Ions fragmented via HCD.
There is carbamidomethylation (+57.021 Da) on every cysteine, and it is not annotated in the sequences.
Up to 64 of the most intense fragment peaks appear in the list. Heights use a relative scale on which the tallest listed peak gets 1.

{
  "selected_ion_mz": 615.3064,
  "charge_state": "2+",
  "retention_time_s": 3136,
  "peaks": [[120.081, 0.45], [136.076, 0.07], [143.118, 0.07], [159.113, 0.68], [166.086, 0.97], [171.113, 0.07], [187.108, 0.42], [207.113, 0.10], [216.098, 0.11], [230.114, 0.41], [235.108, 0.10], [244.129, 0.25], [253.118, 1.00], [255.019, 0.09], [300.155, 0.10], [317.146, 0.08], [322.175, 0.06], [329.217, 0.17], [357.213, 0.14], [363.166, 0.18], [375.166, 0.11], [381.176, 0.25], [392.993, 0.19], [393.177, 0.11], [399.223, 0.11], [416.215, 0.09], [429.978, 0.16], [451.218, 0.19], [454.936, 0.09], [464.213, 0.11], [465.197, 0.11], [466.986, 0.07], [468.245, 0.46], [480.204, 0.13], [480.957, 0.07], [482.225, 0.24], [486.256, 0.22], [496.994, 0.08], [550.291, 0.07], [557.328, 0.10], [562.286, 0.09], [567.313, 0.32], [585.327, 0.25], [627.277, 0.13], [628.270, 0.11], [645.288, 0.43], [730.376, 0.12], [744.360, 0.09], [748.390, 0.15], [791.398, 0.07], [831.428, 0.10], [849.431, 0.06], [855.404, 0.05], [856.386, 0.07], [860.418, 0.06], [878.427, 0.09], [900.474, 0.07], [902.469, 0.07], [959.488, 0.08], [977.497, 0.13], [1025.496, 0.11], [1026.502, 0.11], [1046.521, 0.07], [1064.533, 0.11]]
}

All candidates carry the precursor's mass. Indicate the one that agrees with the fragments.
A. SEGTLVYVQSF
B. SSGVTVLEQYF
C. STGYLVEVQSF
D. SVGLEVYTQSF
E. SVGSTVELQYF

D: SVGLEVYTQSF.

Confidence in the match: confident, 99%
Identified fragments: y2 253.118, y1 166.086, a2 159.113, b5-H2O 468.245, F immonium 120.081, y5 645.288, b2 187.108, internal TQ 230.114, b6-H2O 567.313, y3 381.176, b6 585.327, b3 244.129, y4 482.225, b5 486.256, y3-H2O 363.166, a4 329.217, b7 748.390, b4 357.213, y5-H2O 627.277, b9 977.497, b7-H2O 730.376, y9-H2O 13C 1026.502, y4-NH3 465.197, b10 1064.533, y4-H2O 464.213, y9-H2O 1025.496, internal VGLE 399.223, internal QS 216.098, internal YTQ 393.177, internal YTQ-H2O 375.166, internal GLE 300.155, y2-H2O 235.108, b8-H2O 831.428, a6 557.328, y6 744.360, internal TQS 317.146, b9-H2O 959.488, b10-H2O 1046.521, internal GL-CO 143.118, Y immonium 136.076, internal GL 171.113, b8 849.431